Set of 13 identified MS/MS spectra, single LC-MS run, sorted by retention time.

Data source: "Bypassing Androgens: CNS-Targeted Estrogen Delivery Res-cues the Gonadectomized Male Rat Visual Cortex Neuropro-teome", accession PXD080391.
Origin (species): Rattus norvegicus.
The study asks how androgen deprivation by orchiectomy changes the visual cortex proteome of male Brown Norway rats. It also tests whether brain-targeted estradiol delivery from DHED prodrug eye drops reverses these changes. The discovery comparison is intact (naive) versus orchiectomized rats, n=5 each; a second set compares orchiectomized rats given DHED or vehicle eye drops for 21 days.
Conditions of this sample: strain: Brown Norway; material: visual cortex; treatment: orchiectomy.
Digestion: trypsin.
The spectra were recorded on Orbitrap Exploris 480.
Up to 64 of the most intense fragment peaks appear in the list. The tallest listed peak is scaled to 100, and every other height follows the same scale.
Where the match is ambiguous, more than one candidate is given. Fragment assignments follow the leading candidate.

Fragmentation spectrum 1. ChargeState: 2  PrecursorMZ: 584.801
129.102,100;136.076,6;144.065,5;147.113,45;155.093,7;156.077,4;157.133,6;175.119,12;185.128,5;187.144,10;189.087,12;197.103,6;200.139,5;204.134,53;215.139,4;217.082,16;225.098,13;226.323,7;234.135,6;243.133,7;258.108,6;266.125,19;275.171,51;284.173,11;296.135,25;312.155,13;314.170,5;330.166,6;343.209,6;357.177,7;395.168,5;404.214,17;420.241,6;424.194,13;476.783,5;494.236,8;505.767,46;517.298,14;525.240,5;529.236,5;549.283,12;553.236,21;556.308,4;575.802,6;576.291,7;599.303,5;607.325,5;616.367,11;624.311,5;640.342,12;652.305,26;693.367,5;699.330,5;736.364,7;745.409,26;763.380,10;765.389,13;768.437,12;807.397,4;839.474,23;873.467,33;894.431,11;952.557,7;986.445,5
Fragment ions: 129.102 = y1-H2O+ | 147.113 = y1+ | 197.103 = int. SH-CO | 204.134 = y2+ | 215.139 = int. LE-CO | 225.098 = int. SH | 243.133 = int. LE | 258.108 = int. QE | 266.125 = int. HQ | 275.171 = y3+ | 296.135 = b3+ | 314.170 = int. LEA | 357.177 = int. QEV | 395.168 = int. HQE | 404.214 = y4+ | 424.194 = b4+ | 494.236 = int. HQEV | 505.767 = y9++ | 517.298 = y5+ | 525.240 = a5+ | 549.283 = y10++ | 553.236 = b5+ | 576.291 = prec-NH3++ | 616.367 = y6+ | 624.311 = a6+ | 652.305 = b6+ | 745.409 = y7+ | 765.389 = b7+ | 873.467 = y8+ | 894.431 = b8+
Top candidate: ASHQEVLEAGK - near certain
Stretches of unproven order: none

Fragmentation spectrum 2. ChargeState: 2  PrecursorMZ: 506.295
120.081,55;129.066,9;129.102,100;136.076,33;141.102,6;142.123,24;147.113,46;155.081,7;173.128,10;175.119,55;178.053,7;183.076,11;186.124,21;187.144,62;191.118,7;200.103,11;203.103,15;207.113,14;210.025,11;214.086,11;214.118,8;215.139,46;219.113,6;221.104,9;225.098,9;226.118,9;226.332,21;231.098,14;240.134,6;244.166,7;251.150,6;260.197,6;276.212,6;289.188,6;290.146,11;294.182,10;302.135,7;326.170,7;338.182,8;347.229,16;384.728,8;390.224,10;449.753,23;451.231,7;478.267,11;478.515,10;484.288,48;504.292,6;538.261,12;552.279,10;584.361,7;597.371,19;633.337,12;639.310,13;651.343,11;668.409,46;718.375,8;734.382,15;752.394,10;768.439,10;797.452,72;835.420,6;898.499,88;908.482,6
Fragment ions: 129.102 = y1-H2O+ | 147.113 = y1+ | 187.144 = a2+ | 203.103 = int. TE-CO | 215.139 = b2+ | 225.098 = int. HS | 231.098 = int. TE | 251.150 = int. LH | 260.197 = y2+ | 302.135 = int. TEA | 326.170 = b3-H2O+ | 338.182 = int. LHS | 347.229 = y3+ | 390.224 = y7-H2O++ | 449.753 = y8++ | 451.231 = int. EALH | 484.288 = y4+ | 597.371 = y5+ | 668.409 = y6+ | 734.382 = b7-H2O+ | 752.394 = b7+ | 797.452 = y7+ | 898.499 = y8+
Top candidate: ITEALHSIK - near certain
Stretches of unproven order: none

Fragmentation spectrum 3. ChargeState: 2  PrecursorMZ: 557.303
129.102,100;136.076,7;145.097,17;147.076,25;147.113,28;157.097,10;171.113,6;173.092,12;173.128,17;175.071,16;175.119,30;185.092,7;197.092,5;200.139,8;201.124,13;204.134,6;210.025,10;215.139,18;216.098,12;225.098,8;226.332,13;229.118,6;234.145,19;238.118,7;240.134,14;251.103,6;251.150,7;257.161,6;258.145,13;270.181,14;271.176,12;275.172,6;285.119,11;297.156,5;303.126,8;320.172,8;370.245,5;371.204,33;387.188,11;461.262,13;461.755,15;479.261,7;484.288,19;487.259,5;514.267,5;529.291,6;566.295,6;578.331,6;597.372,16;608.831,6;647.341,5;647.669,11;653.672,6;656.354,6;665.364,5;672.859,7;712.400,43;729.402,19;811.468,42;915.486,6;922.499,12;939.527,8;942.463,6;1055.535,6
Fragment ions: 129.102 = y1-H2O+ | 147.076 = a2+ | 147.113 = y1+ | 175.071 = b2+ | 234.145 = y2+ | 285.119 = b3-H2O+ | 371.204 = y3+ | 461.262 = y8-H2O++ | 461.755 = y8-NH3++ | 479.261 = int. DILH | 484.288 = y4+ | 597.372 = y5+ | 712.400 = y6+ | 811.468 = y7+ | 922.499 = y8-NH3+ | 939.527 = y8+
Top candidate: SSQVDILHSK - very likely
Stretches of unproven order: none

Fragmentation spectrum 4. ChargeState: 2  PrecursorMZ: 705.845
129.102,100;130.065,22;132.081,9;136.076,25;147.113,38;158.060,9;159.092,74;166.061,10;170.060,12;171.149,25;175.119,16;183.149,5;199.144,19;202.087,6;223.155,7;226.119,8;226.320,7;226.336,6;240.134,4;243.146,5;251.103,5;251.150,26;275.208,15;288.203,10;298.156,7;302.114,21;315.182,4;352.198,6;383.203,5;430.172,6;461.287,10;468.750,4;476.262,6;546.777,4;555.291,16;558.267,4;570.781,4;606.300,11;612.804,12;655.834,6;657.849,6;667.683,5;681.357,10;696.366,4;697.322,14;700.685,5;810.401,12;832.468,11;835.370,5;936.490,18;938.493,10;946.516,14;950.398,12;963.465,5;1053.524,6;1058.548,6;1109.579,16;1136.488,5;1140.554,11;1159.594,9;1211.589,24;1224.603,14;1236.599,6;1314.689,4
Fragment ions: 129.102 = y1-H2O+ | 136.076 = imm(Y) | 147.113 = y1+ | 159.092 = imm(W) | 275.208 = y2+ | 302.114 = b2+ | 430.172 = int. NEW | 461.287 = y3+ | 546.777 = y8-NH3++ | 555.291 = y8++ | 558.267 = int. KNEW | 612.804 = y9++ | 832.468 = y6+ | 946.516 = y7+ | 950.398 = b7+ | 1109.579 = y8+ | 1136.488 = b8+ | 1224.603 = y9+
Top candidate: WDYNKNEWKK - near certain
Stretches of unproven order: K5-E7

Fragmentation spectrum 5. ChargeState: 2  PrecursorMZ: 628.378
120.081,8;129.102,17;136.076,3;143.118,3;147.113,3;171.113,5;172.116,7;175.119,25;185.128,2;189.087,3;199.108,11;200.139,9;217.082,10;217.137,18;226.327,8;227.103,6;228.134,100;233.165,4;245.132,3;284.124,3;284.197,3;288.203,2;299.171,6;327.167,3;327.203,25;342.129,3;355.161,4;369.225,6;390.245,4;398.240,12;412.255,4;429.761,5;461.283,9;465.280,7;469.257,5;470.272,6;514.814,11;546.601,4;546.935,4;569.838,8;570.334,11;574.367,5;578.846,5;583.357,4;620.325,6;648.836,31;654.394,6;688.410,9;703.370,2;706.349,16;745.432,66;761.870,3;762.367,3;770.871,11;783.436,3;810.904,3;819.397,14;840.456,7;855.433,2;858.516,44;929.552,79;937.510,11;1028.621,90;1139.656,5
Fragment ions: 143.118 = int. VA-CO | 171.113 = int. VA | 175.119 = y1+ | 185.128 = int. AL | 200.139 = a2+ | 228.134 = b2+ | 284.197 = int. VAL | 299.171 = int. QVA | 327.203 = b3+ | 390.245 = y3+ | 398.240 = b4+ | 412.255 = int. QVAL | 429.761 = y8++ | 461.283 = y4+ | 465.280 = y9++ | 514.814 = y10++ | 569.838 = y11-H2O++ | 570.334 = y11-NH3++ | 574.367 = y5+ | 578.846 = y11++ | 688.410 = y6+ | 745.432 = y7+ | 858.516 = y8+ | 929.552 = y9+ | 1028.621 = y10+ | 1139.656 = y11-NH3+
Top candidate: VQVALGNIASKR - near certain
Stretches of unproven order: S10-K11

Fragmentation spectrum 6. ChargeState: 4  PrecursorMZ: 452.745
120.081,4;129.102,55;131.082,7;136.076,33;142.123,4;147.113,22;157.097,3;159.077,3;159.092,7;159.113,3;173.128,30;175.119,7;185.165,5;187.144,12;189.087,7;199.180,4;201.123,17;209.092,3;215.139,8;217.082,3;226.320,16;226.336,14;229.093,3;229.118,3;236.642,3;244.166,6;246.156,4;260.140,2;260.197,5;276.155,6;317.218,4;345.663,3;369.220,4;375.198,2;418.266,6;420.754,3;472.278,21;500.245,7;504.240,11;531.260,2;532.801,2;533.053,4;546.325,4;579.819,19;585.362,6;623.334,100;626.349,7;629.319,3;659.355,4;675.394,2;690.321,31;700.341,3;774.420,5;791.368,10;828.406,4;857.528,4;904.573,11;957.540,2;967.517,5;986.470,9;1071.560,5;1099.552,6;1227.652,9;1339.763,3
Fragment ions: 129.102 = y1-H2O+ | 136.076 = imm(Y) | 147.113 = y1+ | 500.245 = b4+ | 626.349 = y5+ | 774.420 = y13-H2O++ | 967.517 = y8+
Top candidate: NKQELDINNISTYKK - very likely
Stretches of unproven order: N1-E4, L5-I7, N8-I10, S11-K14
Likely also present: LTWEEAR (2+), giving 175.119 = y1+ | 215.139 = b2+ | 246.156 = y2+ | 375.198 = y3+ | 504.240 = y4+ | 690.321 = y5+ | 791.368 = y6+

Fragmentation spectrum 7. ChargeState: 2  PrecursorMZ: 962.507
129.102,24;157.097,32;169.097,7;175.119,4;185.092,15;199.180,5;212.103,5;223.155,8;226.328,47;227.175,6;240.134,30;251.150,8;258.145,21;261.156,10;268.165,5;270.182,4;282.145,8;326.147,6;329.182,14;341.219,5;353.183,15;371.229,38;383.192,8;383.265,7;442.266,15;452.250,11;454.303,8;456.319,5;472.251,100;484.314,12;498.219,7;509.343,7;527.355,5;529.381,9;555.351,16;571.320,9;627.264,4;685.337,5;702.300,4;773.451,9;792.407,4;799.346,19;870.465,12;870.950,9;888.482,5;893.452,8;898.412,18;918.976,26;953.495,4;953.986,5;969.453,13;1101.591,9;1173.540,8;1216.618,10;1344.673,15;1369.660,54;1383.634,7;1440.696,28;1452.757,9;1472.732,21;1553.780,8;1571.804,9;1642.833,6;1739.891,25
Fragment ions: 129.102 = y1-H2O+ | 169.097 = int. AP | 199.180 = int. LI-CO | 212.103 = int. PN | 227.175 = int. LI | 240.134 = b2-H2O+ | 258.145 = b2+ | 261.156 = y2+ | 268.165 = int. APV | 326.147 = int. PNN | 371.229 = b3+ | 383.192 = int. PVAD | 456.319 = a4+ | 472.251 = y4+ | 484.314 = b4+ | 498.219 = int. PVADD | 527.355 = a5+ | 555.351 = b5+ | 571.320 = y5+ | 627.264 = int. PVADDE | 685.337 = y13++ | 953.495 = prec-H2O++ | 953.986 = prec-NH3++ | 1173.540 = y11+ | 1369.660 = y13+ | 1440.696 = y14+ | 1452.757 = b14+ | 1553.780 = y15+
Top candidate: EKLIAPVADDETAVPNNK - very likely
Stretches of unproven order: E1-K2, P6-V7, A8-A13, P15-N16, N17-K18

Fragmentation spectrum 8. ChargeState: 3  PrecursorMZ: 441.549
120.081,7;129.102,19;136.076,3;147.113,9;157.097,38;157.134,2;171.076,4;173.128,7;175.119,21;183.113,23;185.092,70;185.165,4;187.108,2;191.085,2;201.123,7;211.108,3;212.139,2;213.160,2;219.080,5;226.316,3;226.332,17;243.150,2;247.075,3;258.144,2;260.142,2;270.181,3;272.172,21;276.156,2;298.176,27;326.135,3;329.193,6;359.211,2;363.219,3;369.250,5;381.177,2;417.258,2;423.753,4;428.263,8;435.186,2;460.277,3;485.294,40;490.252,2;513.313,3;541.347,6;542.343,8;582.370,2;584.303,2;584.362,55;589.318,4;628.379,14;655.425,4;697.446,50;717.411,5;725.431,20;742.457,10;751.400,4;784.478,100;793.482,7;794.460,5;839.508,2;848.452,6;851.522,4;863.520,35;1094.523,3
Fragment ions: 129.102 = y1-H2O+ | 147.113 = y1+ | 201.123 = a2+ | 211.108 = b2-H2O+ | 258.144 = y2-H2O+ | 276.156 = y2+ | 326.135 = b3-H2O+ | 359.211 = y6++ | 460.277 = y4+ | 490.252 = y8++ | 589.318 = y5+ | 717.411 = y6+ | 848.452 = y7+ | 1094.523 = y9+
Top candidate: EVDMMKEALEK - very likely
Stretches of unproven order: E1-V2, A8-L9

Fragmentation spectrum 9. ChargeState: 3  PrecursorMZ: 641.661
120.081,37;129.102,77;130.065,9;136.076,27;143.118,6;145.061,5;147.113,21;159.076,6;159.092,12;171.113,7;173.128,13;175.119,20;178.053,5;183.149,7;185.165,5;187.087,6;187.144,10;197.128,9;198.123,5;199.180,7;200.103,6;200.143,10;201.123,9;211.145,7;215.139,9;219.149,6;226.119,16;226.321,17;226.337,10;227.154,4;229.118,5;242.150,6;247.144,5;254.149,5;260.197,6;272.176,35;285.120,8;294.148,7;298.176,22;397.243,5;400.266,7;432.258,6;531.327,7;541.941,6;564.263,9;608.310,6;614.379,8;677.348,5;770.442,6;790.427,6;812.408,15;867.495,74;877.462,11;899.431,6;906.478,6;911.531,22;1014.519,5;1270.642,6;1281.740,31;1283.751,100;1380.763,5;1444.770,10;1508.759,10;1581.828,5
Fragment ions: 129.102 = y1-H2O+ | 147.113 = y1+ | 159.092 = imm(W) | 272.176 = a2+ | 541.941 = y15+++ | 564.263 = y5+ | 677.348 = y6+ | 790.427 = y7+ | 812.408 = y15++ | 877.462 = y8+ | 1014.519 = y9+ | 1270.642 = y12+ | 1508.759 = y14-H2O+
Top candidate: WLPQQNAAHSLLSTNDK - near certain
Stretches of unproven order: W1-L2, P3-Q5, N6-A8, S13-D16

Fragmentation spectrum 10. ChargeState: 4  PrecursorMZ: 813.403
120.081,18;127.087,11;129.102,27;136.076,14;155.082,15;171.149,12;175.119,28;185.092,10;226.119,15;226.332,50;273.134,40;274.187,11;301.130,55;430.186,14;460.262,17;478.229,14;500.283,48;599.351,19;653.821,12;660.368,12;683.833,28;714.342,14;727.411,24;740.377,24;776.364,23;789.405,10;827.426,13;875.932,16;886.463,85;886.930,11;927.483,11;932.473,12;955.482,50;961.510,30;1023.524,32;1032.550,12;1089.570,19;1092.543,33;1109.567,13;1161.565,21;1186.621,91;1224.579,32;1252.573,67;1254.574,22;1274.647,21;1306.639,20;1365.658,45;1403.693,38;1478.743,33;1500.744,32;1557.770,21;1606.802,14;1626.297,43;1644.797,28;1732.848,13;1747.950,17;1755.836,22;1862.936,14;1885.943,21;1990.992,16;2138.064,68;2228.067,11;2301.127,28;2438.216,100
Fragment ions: 127.087 = int. GP-CO | 155.082 = int. GP | 175.119 = y1+ | 478.229 = int. PPPAD | 500.283 = y4-H2O+ | 653.821 = y12++ | 660.368 = y6+ | 714.342 = b6+ | 789.405 = y7+ | 827.426 = b7+ | 875.932 = b15++ | 886.463 = y8+ | 886.930 = y17++ | 955.482 = b8+ | 1023.524 = y9+ | 1092.543 = b9+ | 1224.579 = a10+ | 1252.573 = b10+ | 1306.639 = y12+ | 1365.658 = b11+ | 1403.693 = y13+ | 1478.743 = b12+ | 1500.744 = y14+ | 1557.770 = y15+ | 1606.802 = b13+ | 1644.797 = y16+ | 1732.848 = b15-H2O+ | 1755.836 = y17-NH3+ | 1885.943 = y18+ | 2228.067 = b20+
Top candidate: RGEIEELQHC(cam)LLQSGPPPADHPEAAETLR - near certain
Stretches of unproven order: R1-E6, P18-D20, A24-L28

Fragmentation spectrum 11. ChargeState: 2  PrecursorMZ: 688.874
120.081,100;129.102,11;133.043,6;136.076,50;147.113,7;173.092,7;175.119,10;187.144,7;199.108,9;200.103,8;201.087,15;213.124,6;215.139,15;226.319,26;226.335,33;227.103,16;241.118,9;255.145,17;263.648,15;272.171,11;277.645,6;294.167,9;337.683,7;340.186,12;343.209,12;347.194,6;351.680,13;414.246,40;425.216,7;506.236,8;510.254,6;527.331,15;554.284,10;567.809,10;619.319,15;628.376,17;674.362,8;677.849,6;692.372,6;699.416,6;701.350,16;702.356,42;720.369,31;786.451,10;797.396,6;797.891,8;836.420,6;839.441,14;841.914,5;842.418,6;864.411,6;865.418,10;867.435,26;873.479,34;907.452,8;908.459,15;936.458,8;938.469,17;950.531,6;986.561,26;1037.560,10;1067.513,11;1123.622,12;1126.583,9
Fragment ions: 120.081 = imm(F) | 129.102 = y1-H2O+ | 147.113 = y1+ | 215.139 = a2+ | 340.186 = b3+ | 567.809 = y11++ | 950.531 = y9+ | 1037.560 = y10+
Top candidate: ELPSSFGQLSALK - very likely
Stretches of unproven order: E1-L2, S5-L12
Likely also present: DRYALTFAEAQEAC(cam)HLSSATIAAPR (4+), giving 175.119 = y1+ | 272.171 = y2+ | 343.209 = y3+ | 414.246 = y4+ | 506.236 = b4+ | 527.331 = y5+ | 619.319 = b5+ | 628.376 = y6+ | 699.416 = y7+ | 720.369 = b6+ | 867.435 = b7+ | 873.479 = y9+ | 938.469 = b8+ | 986.561 = y10+ | 1067.513 = b9+ | 1123.622 = y11+

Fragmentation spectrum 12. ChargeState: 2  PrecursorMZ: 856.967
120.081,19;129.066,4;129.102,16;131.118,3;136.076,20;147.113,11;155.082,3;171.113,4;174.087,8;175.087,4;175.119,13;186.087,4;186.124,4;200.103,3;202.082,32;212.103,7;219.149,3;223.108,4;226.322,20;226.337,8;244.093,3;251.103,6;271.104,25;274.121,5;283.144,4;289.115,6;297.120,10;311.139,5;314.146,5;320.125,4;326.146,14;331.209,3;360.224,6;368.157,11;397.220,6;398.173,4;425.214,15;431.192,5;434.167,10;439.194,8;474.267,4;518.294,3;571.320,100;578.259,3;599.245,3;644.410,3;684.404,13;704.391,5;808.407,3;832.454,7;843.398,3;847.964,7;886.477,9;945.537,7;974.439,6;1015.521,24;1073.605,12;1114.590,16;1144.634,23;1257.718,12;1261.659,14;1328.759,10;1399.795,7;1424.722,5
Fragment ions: 175.119 = y1+ | 186.087 = b2+ | 297.120 = b3-NH3+ | 314.146 = b3+ | 368.157 = b4-NH3+ | 439.194 = b5-NH3+ | 518.294 = y4+ | 704.391 = y6+ | 832.454 = y7+ | 847.964 = prec-H2O++ | 945.537 = y8+ | 1073.605 = y9+ | 1144.634 = y10+ | 1257.718 = y11+ | 1328.759 = y12+ | 1399.795 = y13+
Top candidate: QGQAALAQLQSVLTER - near certain
Stretches of unproven order: Q1-G2, S11-V12, L13-E15

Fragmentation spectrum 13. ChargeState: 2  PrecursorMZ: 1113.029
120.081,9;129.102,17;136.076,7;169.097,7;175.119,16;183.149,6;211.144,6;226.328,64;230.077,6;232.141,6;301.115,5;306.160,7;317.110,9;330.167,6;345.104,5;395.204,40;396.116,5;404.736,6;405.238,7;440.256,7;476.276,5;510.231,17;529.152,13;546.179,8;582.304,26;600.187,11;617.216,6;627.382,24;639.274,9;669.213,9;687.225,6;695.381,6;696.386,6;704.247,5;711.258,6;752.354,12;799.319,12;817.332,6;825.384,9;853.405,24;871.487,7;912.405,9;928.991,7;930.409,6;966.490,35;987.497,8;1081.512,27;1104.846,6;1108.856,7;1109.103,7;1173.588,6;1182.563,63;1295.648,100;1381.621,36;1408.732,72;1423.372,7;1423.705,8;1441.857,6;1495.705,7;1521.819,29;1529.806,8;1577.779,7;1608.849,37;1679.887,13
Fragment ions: 136.076 = imm(Y) | 175.119 = y1+ | 230.077 = int. DN | 232.141 = y2+ | 301.115 = int. NDA | 317.110 = b4+ | 330.167 = int. ITD | 345.104 = int. DND | 395.204 = y3+ | 510.231 = y4+ | 529.152 = b6-NH3+ | 546.179 = b6+ | 600.187 = b7-NH3+ | 617.216 = b7+ | 639.274 = y5+ | 687.225 = b8-NH3+ | 704.247 = b8+ | 752.354 = y6+ | 799.319 = b9-H2O+ | 817.332 = b9+ | 853.405 = y7+ | 912.405 = b10-H2O+ | 930.409 = b10+ | 966.490 = y8+ | 1081.512 = y9+ | 1182.563 = y10+ | 1295.648 = y11+ | 1408.732 = y12+ | 1521.819 = y13+ | 1608.849 = y14+ | 1679.887 = y15+
Top candidate: GGSDNDASLIITDLTLEDYGR - near certain
Stretches of unproven order: G1-D4, N5-D6